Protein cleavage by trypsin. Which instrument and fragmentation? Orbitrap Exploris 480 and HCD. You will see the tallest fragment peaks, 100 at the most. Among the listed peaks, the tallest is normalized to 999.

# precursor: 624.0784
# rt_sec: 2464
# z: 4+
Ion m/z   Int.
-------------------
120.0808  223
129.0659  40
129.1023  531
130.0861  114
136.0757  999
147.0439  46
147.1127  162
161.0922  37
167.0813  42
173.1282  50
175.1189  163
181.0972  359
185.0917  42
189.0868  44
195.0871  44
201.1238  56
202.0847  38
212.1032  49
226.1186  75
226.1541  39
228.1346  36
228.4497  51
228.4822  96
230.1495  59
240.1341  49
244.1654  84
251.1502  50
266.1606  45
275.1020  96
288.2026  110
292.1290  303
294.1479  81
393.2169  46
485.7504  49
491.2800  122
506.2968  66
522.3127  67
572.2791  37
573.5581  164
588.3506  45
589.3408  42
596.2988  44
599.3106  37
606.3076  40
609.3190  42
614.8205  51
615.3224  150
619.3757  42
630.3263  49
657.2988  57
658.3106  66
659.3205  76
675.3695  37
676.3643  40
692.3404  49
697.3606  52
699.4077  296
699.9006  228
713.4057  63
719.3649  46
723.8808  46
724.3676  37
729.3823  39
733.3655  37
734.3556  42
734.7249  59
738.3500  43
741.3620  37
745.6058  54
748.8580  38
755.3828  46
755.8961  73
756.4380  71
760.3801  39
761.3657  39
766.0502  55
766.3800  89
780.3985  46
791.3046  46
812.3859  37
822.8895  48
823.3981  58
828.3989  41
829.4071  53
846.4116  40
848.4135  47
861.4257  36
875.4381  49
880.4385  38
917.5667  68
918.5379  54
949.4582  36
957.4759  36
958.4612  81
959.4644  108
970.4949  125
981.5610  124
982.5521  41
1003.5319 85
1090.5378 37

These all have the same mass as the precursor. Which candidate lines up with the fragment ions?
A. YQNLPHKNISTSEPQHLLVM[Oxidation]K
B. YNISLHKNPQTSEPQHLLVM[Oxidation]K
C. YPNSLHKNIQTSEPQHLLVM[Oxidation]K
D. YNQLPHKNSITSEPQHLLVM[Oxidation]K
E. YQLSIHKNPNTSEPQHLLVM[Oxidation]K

Option E.

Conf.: secure, 99%
Labelled peaks:
129.1023: y1-H2O
130.0861: y1-NH3
136.0757: imm(Y)
147.1127: y1
230.1495: y2-CH4SO
275.1020: b2-NH3
292.1290: b2
294.1479: y2
393.2169: y3
491.2800: y8(2+)
506.2968: y4
589.3408: int PQHLL
599.3106: y10(2+)
619.3757: y5
630.3263: y16(3+)
724.3676: b6-H2O
734.7249: y19(3+)
755.3828: y13(2+)
756.4380: y6
981.5610: y8